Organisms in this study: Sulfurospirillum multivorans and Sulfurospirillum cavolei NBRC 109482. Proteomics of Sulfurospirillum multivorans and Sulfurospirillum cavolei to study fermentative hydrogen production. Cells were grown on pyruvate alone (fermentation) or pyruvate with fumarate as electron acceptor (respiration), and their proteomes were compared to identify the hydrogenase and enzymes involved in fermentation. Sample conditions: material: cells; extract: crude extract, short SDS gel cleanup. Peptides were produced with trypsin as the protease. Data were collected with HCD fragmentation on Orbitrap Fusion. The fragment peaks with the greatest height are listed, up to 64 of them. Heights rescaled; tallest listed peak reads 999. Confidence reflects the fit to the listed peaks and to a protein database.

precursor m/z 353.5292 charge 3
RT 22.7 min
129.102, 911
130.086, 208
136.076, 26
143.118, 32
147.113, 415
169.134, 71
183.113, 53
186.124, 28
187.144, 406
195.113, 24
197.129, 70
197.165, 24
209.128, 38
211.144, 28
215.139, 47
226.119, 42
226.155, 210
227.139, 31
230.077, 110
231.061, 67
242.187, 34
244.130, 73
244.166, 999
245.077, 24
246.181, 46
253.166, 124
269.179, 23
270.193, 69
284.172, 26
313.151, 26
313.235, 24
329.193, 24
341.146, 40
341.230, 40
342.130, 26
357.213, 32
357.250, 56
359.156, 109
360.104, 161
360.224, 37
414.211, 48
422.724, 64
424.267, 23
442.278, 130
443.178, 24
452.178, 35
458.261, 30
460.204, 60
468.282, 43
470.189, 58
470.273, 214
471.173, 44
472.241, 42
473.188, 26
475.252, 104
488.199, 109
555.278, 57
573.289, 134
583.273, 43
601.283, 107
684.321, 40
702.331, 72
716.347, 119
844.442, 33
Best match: TLKDDEIPK
How sure: very high, 99%
Alternative assignments: none found
Modifications: none; Formula: C46H79N11O17; Mass error: +0.2 ppm; Protein match: Substrate-specific component of nickel/cobalt ECF transporter, NikM (SMUL_1632, A0AA86AL94); Order taken from the database: T1-L2
Explained peaks: y1-H2O 129.102, y1-NH3 130.086, y1 147.113, a2 187.144, b2-H2O 197.129, IP internal 211.144, b2 215.139, y2-H2O 226.155, y2-NH3 227.139, DD internal 231.061, LK internal 242.187, KD internal 244.130, y2 244.166, DE internal 245.077, LKD internal 357.213, y3 357.250, KDD internal 359.156, DDE internal 360.104, y7-NH3++ 414.211, y7++ 422.724, b4 458.261, y4-H2O 468.282, LKDD internal 472.241, DDEI internal 473.188, KDDE internal 488.199, b5-H2O 555.278, b5 573.289, b6-H2O 684.321, b6 702.331, y6 716.347, y7 844.442